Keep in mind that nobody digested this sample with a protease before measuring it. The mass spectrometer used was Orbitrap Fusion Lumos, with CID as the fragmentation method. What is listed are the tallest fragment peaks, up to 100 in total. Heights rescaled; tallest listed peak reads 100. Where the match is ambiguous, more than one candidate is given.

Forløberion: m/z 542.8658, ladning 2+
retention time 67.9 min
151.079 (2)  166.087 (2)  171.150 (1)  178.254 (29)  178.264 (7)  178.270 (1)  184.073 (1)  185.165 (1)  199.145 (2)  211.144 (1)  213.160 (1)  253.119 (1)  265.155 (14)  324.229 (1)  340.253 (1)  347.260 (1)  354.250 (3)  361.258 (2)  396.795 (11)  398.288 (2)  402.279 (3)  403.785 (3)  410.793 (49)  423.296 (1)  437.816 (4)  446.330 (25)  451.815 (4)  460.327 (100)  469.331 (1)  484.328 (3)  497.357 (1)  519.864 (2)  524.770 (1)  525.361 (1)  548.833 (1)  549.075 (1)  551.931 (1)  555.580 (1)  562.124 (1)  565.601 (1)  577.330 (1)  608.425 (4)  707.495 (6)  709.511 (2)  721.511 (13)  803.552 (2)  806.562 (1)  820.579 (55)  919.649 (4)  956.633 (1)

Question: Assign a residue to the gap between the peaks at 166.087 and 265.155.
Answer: The gap equals 99.068 and corresponds to valine (V), which has a residue mass of 99.068.

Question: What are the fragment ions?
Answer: y1 +F 166.087 | y2 +V 265.155 | y8 956.633 | b3 +KRL 398.288 | b5 +PL 608.425 | b6 +L 721.511 | b6²⁺ 361.258 | b7 +V 820.579 | b7²⁺ 410.793 | b8 +V 919.649 | b8²⁺ 460.327 | b7-NH3 803.552 | b7-NH3²⁺ 402.279 | b8-NH3²⁺ 451.815 | internal VV-CO 171.150 | internal LV-CO 185.165 | internal VV 199.145 | internal LP 211.144 | internal LV 213.160 | internal LPL 324.229 | internal PLLV 423.296

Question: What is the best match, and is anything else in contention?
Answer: KRLPLLVVF
Estimated probability: 99%

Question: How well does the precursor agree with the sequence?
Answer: The calculated m/z comes out at 542.8657, for an error of +0.2 ppm.

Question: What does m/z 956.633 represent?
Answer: m/z: 956.633 | Ion: y8 | Description: the last 8 residues (RLPLLVVF), charge 1+

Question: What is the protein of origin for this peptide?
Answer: Adhesion G protein-coupled receptor L4 (ADGRL4, Q9HBW9), residues 2 to 10.

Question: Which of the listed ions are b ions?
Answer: b3, b5, b6, b7 and b8.